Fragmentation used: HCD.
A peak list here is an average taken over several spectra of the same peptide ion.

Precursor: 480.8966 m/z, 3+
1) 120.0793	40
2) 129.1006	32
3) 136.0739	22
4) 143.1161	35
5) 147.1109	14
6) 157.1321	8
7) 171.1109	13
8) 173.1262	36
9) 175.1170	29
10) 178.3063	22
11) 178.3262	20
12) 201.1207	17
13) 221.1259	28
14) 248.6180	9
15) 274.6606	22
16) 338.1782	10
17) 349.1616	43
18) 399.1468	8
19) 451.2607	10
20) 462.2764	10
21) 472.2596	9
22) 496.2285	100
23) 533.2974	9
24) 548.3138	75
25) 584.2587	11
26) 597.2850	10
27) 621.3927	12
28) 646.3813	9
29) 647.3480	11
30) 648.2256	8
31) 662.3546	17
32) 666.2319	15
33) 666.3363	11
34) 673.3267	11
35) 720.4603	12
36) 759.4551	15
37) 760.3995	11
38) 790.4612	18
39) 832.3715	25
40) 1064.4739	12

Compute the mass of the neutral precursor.
1439.668 Da. Working: subtract the proton mass 1.00728 from the m/z, then multiply by 3.

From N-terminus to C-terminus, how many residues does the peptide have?
Residue count: 13.

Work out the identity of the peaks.
y1 at 175.1170, y2 at 338.1782, y3 at 451.2607, y4 at 548.3138, y4(2+) at 274.6606, y5 at 662.3546, b7 at 666.2319, Imm-Y at 136.0739

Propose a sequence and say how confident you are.
YGDGGTDINPLYR
Reliability: secure
Competing matches: -